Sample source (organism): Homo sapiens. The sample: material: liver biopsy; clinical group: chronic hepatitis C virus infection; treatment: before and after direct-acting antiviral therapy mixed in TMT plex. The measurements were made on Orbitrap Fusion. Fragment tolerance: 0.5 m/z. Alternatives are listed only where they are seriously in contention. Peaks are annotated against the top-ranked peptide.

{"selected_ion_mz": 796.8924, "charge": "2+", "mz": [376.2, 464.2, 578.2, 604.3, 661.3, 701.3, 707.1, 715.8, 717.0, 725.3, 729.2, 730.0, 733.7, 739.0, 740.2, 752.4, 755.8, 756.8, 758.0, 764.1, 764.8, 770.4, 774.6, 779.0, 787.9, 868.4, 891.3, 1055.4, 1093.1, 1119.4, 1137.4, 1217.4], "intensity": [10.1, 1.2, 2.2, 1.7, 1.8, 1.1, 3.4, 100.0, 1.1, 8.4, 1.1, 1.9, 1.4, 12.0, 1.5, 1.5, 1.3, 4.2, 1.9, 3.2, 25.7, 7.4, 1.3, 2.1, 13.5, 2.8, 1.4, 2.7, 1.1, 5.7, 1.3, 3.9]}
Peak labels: 376.2 -> y1, 604.3 -> y3, 868.4 -> y5, 464.2 -> b2, 578.2 -> b3, 725.3 -> b4, 1217.4 -> b8, 770.4 -> y5-H3PO4, 891.3 -> b6-H3PO4, 1119.4 -> b8-H3PO4, 787.9 -> precursor-H2O++
Rank 1: (tmt)-SFNM(ox)PS(ph)LDK(tmt) - 99%
Modifications: a TMT 6/10/11-plex tag on the N-terminus, oxidation on M4, phosphorylation on S6 and a TMT 6/10/11-plex tag on K9; Calculated mass: 1591.7723 Da; Error: -1.3 ppm; Matched intensity: 25%; Observed mass: 1591.770 Da; Order not shown by the fragments: S1-F2, P5-S6, L7-D8